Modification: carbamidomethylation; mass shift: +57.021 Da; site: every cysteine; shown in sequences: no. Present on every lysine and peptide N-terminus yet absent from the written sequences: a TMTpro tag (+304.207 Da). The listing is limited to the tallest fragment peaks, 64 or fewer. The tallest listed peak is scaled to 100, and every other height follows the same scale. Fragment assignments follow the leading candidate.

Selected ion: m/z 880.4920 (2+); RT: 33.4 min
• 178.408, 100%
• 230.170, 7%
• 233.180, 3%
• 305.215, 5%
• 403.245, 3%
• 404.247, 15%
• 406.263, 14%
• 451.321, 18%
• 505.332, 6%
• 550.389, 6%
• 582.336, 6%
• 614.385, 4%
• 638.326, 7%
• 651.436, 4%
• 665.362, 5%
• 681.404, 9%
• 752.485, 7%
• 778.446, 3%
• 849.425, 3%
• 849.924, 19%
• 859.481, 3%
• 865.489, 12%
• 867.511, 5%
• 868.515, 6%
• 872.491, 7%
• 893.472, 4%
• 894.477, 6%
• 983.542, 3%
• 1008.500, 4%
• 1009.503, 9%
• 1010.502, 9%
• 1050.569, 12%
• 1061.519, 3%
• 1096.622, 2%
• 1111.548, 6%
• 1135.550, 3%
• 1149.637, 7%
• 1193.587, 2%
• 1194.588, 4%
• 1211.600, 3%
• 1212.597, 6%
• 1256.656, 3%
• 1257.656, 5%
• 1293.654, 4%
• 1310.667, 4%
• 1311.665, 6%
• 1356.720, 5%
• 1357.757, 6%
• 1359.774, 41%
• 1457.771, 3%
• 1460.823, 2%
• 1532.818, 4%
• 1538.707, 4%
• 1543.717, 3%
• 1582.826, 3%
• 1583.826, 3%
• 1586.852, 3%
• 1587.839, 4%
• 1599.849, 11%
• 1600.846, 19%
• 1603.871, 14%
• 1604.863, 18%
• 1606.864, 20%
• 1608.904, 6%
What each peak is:
305.22: cleaved tag
406.26: b1+
451.32: y1+
505.33: b2+
550.39: y2+
651.44: y3+
665.36: b3+
752.49: y4+
778.45: b4+
867.51: y5+
893.47: b5+
1008.50: b6+
Best match: TVCLDDTTVK
Estimated probability: 90%
PTMs: only the fixed ones; Calculated monoisotopic mass: 1758.9683 Da; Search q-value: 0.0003; Precursor neutral mass: 1758.969 Da; Termini: one end was not made by the enzyme; Residues whose order the peaks leave open: none

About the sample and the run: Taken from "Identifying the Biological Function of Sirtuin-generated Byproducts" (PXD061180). The biological material was derived from Homo sapiens. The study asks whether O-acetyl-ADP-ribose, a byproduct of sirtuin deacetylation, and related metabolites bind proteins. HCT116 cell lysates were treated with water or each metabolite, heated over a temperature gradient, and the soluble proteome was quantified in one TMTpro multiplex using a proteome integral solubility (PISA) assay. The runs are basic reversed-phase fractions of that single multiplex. Recorded for this sample: strain: HCT116; material: cell lysate; extract: soluble fraction after 48-58 °C heat gradient; multiplexed treatments: water control, O-acetyl-ADP-ribose, ADP-ribose, nicotinamide, NAD, AMP (1 mM each). The proteins were cleaved with trypsin. Fragmentation: HCD; instrument: Orbitrap Fusion Lumos.